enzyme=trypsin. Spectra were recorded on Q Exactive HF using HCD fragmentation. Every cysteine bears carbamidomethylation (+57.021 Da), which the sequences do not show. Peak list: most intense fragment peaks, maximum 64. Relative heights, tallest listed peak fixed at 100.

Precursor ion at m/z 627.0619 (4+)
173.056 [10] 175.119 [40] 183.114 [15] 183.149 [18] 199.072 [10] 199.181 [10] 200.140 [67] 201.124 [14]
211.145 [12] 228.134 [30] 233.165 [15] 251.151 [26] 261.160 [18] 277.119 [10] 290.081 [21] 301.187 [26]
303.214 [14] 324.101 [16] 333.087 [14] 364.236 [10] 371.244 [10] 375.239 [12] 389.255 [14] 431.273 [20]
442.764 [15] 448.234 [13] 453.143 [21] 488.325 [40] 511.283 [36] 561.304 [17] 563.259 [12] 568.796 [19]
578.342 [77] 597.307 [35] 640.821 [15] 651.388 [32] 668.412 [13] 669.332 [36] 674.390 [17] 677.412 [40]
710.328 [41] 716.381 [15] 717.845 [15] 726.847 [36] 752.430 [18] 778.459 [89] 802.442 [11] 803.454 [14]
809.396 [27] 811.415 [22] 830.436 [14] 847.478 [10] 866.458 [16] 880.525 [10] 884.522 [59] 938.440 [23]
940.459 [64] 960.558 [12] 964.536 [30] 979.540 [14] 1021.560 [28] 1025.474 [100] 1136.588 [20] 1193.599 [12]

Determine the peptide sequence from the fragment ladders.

The neutral mass of the precursor (m/z 627.0619, 4+) is 2504.218 Da.

From a start of water plus a proton (19.018), the y ions read from the C-terminal end:
y1 175.119: +156.101 = R
y2 303.214: +128.095 = K
y3 431.273: +128.059 = Q
y4 578.342: +147.069 = F
y5 677.412: +99.070 = V
y6 778.459: +101.047 = T
y7 964.536: +186.077 = W
y8 1021.560: +57.024 = G
y9 1136.588: +115.028 = tentatively D
y10 1193.599: +57.011 = G
Delta mass, final y ion to intact peptide (MH+): 1311.63 = a gap (residues unknown)

Take a proton (1.007) as the start and read the b series from the N-terminus:
b(n) 389.255: +388.248 = a gap (residues unknown)
b(n) 488.325: +99.070 = V
b(n) 651.388: +163.063 = Y
b(n) 811.415: +160.027 = C(+57.02)
b(n) 940.459: +129.044 = E

Joining the ladders at b 940.459 and y 1193.599: 372.18 = tentatively W + W

Putting the steps together: (388.248 Da)VYCE(372.18 Da)G(115.028 Da)GWTVFQKR. This is not a full sequence.

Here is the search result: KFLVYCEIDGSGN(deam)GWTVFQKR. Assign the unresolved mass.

The gap of 388.248 is KFL, calculated 388.247.
The gap of 372.18 is IDGS, calculated 372.164.
The gap of 115.028 is N(deam), calculated 115.027.
Whole peptide: calculated 2504.216 Da, measured 2504.218.

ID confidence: near certain
Fragment ions: 778.459 y(6), 578.342 y(4), 940.459 b(7), 677.412 y(5), 488.325 b(4), 175.119 y(1), 669.332 y(12)^2, 511.283 y(8)^2, 726.847 y(13)^2, 597.307 y(10)^2, 651.388 b(5), 964.536 y(7), 1021.560 y(8), 811.415 b(6), 290.081 CE internal, 453.143 YCE internal, 431.273 y(3), 1136.588 y(9), 568.796 y(9)^2, 261.160 FL internal, 324.101 YC internal, 717.845 y(13)-18^2, 233.165 FL-28 internal, 183.114 TV-18 internal, 640.821 y(11)^2, 303.214 y(2), 201.124 TV internal, 389.255 b(3), 1193.599 y(10), 173.056 DG internal, 371.244 b(3)-18